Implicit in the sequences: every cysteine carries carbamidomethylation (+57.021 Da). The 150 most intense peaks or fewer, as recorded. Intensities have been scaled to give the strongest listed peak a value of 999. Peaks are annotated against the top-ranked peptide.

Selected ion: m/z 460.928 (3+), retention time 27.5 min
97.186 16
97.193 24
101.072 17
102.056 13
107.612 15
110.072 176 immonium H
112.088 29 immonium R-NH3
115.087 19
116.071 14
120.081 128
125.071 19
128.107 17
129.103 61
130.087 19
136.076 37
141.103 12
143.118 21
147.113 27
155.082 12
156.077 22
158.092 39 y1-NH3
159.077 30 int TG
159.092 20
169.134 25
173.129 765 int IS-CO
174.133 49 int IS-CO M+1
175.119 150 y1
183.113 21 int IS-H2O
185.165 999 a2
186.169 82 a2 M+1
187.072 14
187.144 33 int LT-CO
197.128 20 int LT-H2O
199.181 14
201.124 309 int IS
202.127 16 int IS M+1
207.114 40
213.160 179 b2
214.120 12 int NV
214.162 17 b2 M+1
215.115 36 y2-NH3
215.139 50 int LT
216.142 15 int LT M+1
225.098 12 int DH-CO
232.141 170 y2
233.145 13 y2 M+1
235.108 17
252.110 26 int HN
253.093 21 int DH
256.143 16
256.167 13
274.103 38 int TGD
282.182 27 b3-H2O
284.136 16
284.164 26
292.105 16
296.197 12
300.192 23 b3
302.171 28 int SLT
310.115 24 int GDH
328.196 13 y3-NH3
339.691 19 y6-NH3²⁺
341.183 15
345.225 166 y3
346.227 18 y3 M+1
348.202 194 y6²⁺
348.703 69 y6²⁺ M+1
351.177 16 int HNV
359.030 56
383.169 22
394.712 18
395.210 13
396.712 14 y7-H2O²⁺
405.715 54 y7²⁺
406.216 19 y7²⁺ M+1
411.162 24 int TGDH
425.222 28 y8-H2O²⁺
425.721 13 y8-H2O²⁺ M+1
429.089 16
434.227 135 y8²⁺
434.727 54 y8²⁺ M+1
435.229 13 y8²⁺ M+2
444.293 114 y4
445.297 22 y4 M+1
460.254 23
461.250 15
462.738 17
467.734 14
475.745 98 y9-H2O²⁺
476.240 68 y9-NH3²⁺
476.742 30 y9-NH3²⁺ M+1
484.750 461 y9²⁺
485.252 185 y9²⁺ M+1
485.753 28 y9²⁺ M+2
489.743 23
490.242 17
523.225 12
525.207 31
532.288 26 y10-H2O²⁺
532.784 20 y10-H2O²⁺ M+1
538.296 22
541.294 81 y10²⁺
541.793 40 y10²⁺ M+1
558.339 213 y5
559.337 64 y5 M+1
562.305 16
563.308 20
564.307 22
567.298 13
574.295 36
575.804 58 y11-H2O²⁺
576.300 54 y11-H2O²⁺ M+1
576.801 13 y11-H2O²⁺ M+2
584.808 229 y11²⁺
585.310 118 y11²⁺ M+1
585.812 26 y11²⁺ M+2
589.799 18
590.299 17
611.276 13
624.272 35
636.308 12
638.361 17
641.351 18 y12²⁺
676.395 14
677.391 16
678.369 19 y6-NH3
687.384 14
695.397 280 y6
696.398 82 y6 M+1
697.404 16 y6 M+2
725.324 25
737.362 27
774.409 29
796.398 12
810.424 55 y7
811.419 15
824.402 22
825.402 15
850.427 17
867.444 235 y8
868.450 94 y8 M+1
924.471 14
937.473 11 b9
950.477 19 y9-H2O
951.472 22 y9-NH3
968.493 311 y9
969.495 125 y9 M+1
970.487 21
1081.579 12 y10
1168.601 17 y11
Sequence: VISLTGDHNVIGR
Est. probability: 0.99
Could also be: none
Theoretical neutral mass: 1379.7521 Da; Matched intensity: 83%

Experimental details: The peptides result from digestion with trypsin. Instrument: Q Exactive HF.